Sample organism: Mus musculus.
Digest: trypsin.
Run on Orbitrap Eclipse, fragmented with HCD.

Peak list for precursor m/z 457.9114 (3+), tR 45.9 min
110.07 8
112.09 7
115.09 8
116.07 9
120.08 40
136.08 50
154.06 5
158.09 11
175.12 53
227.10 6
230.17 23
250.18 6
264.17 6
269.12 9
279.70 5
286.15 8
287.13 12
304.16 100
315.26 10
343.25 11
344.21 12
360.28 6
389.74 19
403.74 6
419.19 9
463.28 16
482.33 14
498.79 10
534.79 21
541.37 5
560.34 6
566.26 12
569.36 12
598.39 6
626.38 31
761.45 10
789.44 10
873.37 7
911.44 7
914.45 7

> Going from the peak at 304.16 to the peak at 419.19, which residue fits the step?
The spacing comes out at 115.03. That corresponds to aspartate (D), residue mass 115.03.

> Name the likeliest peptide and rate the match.
#1 [+229.1629]-IRSGYFDER, 99%

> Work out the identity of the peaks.
175.12 y1
304.16 y2
419.19 y3
566.26 y4
873.37 y7
343.25 b1
250.18 b2^2
403.74 b5^2
534.79 b7^2
158.09 y1-NH3
286.15 y2-H2O
287.13 y2-NH3
482.33 b2-NH3
569.36 b3-NH3
626.38 b4-NH3
789.44 b5-NH3
315.26 a1
112.09 immonium R-NH3
120.08 immonium F
136.08 immonium Y
230.17 cleaved tag

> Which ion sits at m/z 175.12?
m/z 175.12 is assigned as y1, that is, the last residue (R), charge 1+.

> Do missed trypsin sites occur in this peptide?
1: after R2.

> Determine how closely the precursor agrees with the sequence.
The m/z should be 457.9121 in theory, so the error is -1.6 ppm.

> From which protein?
Creatine kinase U-type, mitochondrial (Ckmt1, P30275), residues 150 to 158.